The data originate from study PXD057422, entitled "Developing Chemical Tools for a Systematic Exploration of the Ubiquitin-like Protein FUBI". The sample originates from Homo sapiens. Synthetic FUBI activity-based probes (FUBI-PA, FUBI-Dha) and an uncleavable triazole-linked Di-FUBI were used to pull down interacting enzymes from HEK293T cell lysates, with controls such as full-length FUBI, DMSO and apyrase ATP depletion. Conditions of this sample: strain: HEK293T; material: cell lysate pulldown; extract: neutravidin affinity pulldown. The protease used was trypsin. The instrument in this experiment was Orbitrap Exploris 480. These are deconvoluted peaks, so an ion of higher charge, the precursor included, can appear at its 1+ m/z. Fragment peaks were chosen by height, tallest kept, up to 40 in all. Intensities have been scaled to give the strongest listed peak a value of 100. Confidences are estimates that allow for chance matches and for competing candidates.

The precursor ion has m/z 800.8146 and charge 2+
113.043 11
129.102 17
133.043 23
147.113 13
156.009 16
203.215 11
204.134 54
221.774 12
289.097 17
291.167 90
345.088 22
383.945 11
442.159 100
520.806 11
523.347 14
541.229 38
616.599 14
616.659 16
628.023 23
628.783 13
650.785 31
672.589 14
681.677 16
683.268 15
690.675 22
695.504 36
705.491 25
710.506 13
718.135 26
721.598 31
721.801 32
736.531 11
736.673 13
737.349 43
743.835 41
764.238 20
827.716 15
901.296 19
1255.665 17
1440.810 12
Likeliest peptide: DSC(cam)QGDSGGPVVC(triox)SGK, probability 40%
Precursor neutral mass: 1599.615 Da
Marked peaks: y1-H2O+ = 129.102, imm. C(cam) = 133.043, y1+ = 147.113, y2+ = 204.134, y3+ = 291.167, b3-H2O+ = 345.088, y4+ = 442.159, y5+ = 541.229, y7+ = 737.349